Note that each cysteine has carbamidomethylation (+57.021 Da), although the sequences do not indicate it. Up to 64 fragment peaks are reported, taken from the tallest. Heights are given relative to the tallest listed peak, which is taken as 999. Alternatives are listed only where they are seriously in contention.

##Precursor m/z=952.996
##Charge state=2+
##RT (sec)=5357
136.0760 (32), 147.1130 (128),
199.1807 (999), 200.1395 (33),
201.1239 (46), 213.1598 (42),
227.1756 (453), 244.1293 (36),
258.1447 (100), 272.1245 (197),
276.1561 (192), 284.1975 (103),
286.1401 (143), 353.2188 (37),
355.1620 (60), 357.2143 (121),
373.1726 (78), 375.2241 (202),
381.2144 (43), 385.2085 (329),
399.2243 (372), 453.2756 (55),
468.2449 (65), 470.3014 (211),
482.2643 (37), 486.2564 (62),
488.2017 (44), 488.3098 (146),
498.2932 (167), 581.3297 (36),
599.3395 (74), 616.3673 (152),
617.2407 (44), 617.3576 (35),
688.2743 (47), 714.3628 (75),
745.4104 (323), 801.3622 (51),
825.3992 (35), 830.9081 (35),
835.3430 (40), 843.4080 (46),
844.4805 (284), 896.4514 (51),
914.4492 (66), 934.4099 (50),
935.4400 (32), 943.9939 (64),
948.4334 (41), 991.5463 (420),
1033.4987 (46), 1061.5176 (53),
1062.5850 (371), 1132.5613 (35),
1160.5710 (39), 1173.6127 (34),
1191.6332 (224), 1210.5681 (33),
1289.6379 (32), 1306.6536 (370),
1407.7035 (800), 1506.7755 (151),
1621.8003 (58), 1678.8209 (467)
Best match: LIGDVTDEAFVEQLVEK (99%)
Elemental formula: C85H137N19O30; Theoretical neutral mass: 1903.9779 Da; Intensity explained: 90%; Cleavages seen: 16 of 16; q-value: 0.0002; Source protein: Dhs-14 (WBGene00103819, A0A2A6BT38); Protein positions: 63-79; Protein's organism: Pristionchus pacificus; Residues the ladder does not order: none
Fragment ions:
147.11 → y1
199.18 → a2
201.12 → int. VT
213.16 → int. LV
227.18 → b2
258.14 → y2-H2O
272.12 → int. GDV
276.16 → y2
284.20 → b3
286.14 → int. IGD
357.21 → y3-H2O
373.17 → int. GDVT
375.22 → y3
381.21 → b4-H2O
385.21 → int. IGDV
399.22 → b4
470.30 → y4-H2O
488.31 → y4
498.29 → b5
581.33 → b6-H2O
599.34 → b6
616.37 → y5
714.36 → b7
745.41 → y6
825.40 → b8-H2O
830.91 → y15-H2O++
843.41 → b8
844.48 → y7
896.45 → y16++
914.45 → b9
943.99 → prec-H2O++
991.55 → y8
1061.52 → b10
1062.59 → y9
1173.61 → y10-H2O
1191.63 → y10
1289.64 → b12
1306.65 → y11
1407.70 → y12
1506.78 → y13
1621.80 → y14
1678.82 → y15

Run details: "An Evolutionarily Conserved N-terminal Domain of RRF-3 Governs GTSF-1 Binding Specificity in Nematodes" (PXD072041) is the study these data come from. Organisms in this study: Caenorhabditis briggsae and Pristionchus pacificus. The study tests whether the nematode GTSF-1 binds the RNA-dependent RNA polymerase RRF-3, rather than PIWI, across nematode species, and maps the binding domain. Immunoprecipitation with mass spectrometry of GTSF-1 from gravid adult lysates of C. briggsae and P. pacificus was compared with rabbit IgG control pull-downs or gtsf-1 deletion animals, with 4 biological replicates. Gravid adult lysate immunoprecipitation; short SDS-PAGE run, in-gel trypsin digestion, StageTip desalting; nano-LC C18 94 min gradient on Q Exactive Plus, top 10 data-dependent acquisition, label-free quantification with MaxQuant. Sample details: material: whole animals (gravid adults); genotype: wild type; treatment: IgG control (rabbit IgG); time: adult; extract: immunoprecipitation. Proteins were cut into peptides with trypsin. The instrument was Q Exactive Plus, and the fragmentation method was HCD.